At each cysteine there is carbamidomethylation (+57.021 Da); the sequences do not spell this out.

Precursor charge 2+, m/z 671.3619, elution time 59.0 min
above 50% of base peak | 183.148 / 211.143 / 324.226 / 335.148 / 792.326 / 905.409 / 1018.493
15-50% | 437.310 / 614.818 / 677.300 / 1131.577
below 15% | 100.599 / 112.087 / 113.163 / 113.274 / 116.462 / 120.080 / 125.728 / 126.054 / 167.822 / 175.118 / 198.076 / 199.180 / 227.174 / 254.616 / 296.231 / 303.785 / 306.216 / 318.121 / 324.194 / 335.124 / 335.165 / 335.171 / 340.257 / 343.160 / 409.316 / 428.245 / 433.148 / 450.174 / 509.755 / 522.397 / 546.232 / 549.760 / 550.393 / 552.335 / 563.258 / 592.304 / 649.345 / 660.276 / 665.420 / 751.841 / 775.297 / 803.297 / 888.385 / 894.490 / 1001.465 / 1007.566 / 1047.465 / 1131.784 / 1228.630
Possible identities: {"LPILIDNLDCR": "99%"}
Error: -2.2 ppm
Share of listed intensity explained: 95%
Backbone bonds with an ion: 10 of 10
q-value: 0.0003
Measured neutral mass: 1340.709 Da
Order not fixed by the main ion series: none
Fragment matches: y1 at 175.118; y2 at 335.148; y3 at 450.174; y4 at 563.258; y5 at 677.300; y6 at 792.326; y7 at 905.409; y8 at 1018.493; y8^2 at 509.755; y9 at 1131.577; y10 at 1228.630; y10^2 at 614.818; b2 at 211.143; b3 at 324.226; b4 at 437.310; b5 at 550.393; b6 at 665.420; b9 at 1007.566; y2-NH3 at 318.121; y3-NH3 at 433.148; y4-NH3 at 546.232; y5-NH3 at 660.276; y6-NH3 at 775.297; y7-NH3 at 888.385; y8-NH3 at 1001.465; b3-H2O at 306.216; a2 at 183.148; a3 at 296.231; a4 at 409.316; a5 at 522.397; int. IL-CO at 199.180; int. IL at 227.174; int. ILI at 340.257; int. IDN at 343.160; int. PILID at 552.335; imm R-NH3 at 112.087

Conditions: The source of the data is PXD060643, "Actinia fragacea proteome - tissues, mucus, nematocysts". This sample is of Actinia fragacea origin. Peptides were generated by digestion with trypsin. MS instrument: Q Exactive HF | fragmentation: HCD.